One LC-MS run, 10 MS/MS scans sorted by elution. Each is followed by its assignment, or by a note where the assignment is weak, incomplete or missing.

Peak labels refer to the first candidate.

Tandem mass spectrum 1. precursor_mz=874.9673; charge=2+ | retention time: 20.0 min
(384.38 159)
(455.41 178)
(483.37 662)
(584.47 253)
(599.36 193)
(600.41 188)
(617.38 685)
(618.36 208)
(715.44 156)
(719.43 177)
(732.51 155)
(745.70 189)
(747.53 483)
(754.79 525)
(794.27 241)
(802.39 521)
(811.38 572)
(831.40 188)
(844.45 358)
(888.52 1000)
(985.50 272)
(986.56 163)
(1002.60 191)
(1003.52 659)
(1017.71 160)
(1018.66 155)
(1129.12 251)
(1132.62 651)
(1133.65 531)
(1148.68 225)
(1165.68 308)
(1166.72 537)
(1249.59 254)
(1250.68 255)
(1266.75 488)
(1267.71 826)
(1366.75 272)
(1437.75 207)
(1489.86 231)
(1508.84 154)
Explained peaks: y5+ 617.38, y6+ 732.51, y7+ 831.40, y8+ 888.52, y9+ 1002.60, y10+ 1165.68, y11+ 1266.75, y14++ 754.79, y15++ 811.38, b4+ 384.38, b5+ 483.37, b6+ 584.47, b7+ 747.53, b10+ 1017.71, b11+ 1132.62, y5-H2O+ 599.36, y6-NH3+ 715.44, y9-NH3+ 985.50, y10-NH3+ 1148.68, y11-NH3+ 1249.59, y14-H2O+ 1489.86, a5+ 455.41, y5+ M+1 618.36, y9-NH3+ M+1 986.56, b11+ M+1 1133.65
Sequence: KLAAVTYNGVDNNKNK - 0.99

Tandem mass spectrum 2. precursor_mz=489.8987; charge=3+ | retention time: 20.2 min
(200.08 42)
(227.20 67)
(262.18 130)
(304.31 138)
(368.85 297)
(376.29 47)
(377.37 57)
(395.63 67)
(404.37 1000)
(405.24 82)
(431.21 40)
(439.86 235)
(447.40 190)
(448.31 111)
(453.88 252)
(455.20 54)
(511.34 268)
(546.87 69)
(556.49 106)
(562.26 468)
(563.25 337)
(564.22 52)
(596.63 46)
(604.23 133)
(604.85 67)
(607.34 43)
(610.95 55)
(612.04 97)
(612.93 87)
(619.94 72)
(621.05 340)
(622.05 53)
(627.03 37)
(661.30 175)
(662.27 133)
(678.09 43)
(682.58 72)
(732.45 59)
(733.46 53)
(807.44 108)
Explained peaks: y6+ 562.26, y9++ 447.40, y11++ 511.34, b9++ 453.88, b13++ 612.04, b14++ or y14++ 661.30
Sequence: M(ox)VAEAGSM(ox)PAASSVK - 0.90

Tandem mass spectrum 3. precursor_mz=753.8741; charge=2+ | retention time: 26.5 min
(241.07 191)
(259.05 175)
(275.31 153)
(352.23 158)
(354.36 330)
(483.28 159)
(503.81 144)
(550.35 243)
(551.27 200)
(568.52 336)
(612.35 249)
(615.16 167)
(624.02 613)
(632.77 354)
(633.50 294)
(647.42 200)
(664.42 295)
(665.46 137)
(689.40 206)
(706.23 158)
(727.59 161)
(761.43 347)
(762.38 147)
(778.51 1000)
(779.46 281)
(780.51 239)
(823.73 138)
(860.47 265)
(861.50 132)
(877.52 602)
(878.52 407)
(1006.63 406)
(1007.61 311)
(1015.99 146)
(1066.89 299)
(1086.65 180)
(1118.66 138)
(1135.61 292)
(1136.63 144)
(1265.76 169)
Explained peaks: y2+ 275.31, y4+ 550.35, y5+ 664.42, y6+ 778.51, y7+ 877.52, y8+ 1006.63, y8++ 503.81, y9+ 1135.61, y9++ 568.52, y10++ 632.77, y11++ 689.40, y5-NH3+ 647.42, y6-NH3+ 761.43, y7-NH3+ 860.47, y9-NH3+ 1118.66, y10-H2O++ 624.02, b4-H2O+ 483.28, b5-H2O+ 612.35, y5+ M+1 665.46, y6-NH3+ M+1 762.38, y6+ M+1 779.46, y7-NH3+ M+1 861.50, y7+ M+1 878.52, y8+ M+1 1007.61, y9+ M+1 1136.63
Sequence: ELEEEVNNFQKK - 0.99

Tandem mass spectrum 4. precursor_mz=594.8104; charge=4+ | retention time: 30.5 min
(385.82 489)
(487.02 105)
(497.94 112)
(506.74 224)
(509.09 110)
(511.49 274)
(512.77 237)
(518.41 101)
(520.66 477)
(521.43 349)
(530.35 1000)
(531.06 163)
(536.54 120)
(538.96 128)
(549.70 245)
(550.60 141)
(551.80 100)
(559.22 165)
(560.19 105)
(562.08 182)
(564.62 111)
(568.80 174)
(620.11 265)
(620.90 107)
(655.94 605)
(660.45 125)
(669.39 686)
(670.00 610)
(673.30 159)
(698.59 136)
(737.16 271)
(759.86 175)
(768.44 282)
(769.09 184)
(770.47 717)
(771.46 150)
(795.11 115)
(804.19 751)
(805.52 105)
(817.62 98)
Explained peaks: y7+ 673.30, y8+ 770.47, y8++ 385.82, y11++ 520.66, b4+ 530.35, b11++ 620.11, b12++ 669.39, b15++ 804.19, b14++ or b7-NH3+ 768.44, y8+ M+1 771.46
Sequence: RM(ox)EPPASKVPEVPTAPATDAAPK - 0.90

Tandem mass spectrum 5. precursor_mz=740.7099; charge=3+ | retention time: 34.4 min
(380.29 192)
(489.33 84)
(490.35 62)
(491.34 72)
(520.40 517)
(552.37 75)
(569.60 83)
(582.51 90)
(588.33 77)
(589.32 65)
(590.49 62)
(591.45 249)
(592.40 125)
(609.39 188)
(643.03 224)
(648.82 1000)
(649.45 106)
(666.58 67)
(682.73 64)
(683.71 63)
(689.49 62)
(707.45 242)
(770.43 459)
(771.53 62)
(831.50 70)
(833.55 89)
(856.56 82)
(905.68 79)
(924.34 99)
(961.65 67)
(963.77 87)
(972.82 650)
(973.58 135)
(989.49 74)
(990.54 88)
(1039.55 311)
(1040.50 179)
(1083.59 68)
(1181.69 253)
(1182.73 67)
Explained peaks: y8+ 770.43, y11+ 1039.55, y11++ 520.40, y19++ 924.34, y20++ 972.82, y20+++ 648.82, b8+ 856.56, b11+ 1181.69, b11++ 591.45, y20-H2O++ 963.77, b11-H2O++ 582.51, y8+ M+1 771.53, y11+ M+1 1040.50, b11+ M+1 1182.73
Sequence: M(ox)EPPASKVPEVPTAPATDAAPK - 0.90

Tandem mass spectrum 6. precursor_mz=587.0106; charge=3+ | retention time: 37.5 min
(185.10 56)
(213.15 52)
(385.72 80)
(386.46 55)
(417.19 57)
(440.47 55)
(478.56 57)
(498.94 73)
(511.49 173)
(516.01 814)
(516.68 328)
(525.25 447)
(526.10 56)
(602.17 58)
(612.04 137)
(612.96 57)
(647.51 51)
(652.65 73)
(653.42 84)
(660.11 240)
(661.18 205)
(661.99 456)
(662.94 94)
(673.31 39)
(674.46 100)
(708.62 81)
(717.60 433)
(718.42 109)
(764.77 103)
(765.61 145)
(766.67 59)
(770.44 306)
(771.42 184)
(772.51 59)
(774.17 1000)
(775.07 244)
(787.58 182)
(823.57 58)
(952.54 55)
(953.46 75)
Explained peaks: -
Sequence: no peptide assigned

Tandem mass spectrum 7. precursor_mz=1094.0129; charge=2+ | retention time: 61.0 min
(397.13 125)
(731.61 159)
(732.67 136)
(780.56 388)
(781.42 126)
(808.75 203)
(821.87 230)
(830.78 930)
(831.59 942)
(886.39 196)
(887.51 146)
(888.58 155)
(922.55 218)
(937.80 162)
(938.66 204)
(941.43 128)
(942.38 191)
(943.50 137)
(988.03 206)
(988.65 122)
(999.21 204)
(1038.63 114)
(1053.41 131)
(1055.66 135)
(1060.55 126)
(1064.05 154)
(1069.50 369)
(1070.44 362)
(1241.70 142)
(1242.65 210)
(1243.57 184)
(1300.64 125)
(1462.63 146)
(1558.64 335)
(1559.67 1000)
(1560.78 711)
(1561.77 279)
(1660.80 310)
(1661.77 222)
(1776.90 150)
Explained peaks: y3+ 397.13, y9+ 1069.50, y11+ 1241.70, y13++ 731.61, y14+ 1558.64, y15++ 830.78, y17++ 937.80
Sequence: LTVVDTPGYGDAINCRDCFK - 0.90

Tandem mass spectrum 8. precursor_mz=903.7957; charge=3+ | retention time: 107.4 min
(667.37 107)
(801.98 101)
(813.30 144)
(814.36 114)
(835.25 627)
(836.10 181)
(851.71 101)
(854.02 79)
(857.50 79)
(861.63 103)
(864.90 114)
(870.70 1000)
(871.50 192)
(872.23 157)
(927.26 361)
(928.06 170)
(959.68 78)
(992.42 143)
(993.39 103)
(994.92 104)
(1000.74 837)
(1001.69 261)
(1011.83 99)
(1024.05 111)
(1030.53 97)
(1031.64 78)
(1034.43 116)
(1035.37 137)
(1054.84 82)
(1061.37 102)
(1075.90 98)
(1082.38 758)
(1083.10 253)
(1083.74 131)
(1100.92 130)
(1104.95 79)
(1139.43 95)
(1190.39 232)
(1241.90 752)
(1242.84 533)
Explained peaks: y5+ 667.37, y8+ 992.42, y15++ 835.25, y16++ 870.70, y17++ 927.26, y18++ 1000.74, y19++ 1082.38, y21++ 1190.39, y22++ 1241.90, b7+ 857.50, y8+ M+1 993.39
Sequence: VQCCLYFIAPSGHGLKPLDIEFMK - 0.90

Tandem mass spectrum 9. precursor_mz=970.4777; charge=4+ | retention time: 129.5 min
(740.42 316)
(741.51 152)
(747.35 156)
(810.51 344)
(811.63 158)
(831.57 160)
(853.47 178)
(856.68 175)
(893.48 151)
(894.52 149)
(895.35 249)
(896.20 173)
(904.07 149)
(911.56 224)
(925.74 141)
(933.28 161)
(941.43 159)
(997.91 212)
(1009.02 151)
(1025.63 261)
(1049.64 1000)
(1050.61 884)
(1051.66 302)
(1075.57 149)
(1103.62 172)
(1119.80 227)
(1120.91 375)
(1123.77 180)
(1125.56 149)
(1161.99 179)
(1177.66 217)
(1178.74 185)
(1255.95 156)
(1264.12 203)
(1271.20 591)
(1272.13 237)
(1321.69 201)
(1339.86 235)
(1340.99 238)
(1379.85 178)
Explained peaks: y6+ 740.42, y7+ 853.47, y9+ 1049.64, y10+ 1177.66, b8+ 810.51, b9+ 911.56, b11+ 1123.77, b13+ 1339.86, y6+ M+1 741.51, b8+ M+1 811.63, y10+ M+1 1178.74, b13+ M+1 1340.99
Sequence: EGGVQLLLTIVDTPGFGDAVDNSNCWQPVIDYIDSK - 0.90

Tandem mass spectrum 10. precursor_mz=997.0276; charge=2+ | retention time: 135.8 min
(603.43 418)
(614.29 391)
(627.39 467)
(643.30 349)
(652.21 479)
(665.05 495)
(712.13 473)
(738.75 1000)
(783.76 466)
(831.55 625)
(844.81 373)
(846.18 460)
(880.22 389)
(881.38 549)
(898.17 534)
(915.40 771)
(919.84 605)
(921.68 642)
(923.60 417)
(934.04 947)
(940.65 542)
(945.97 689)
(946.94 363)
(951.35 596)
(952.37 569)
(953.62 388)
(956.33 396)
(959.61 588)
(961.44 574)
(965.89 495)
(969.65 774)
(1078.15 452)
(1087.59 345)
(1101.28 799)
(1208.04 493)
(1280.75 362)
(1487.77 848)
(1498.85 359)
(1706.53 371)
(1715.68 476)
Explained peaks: -
Sequence: no confident match

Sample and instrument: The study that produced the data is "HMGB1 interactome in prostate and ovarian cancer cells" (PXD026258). The material is from Homo sapiens. The sample: material: cancer cells. Cleaved with trypsin. Tandem mass spectra were obtained on LTQ Orbitrap Velos by means of CID fragmentation. Expect fragment mass errors of up to 0.5 m/z.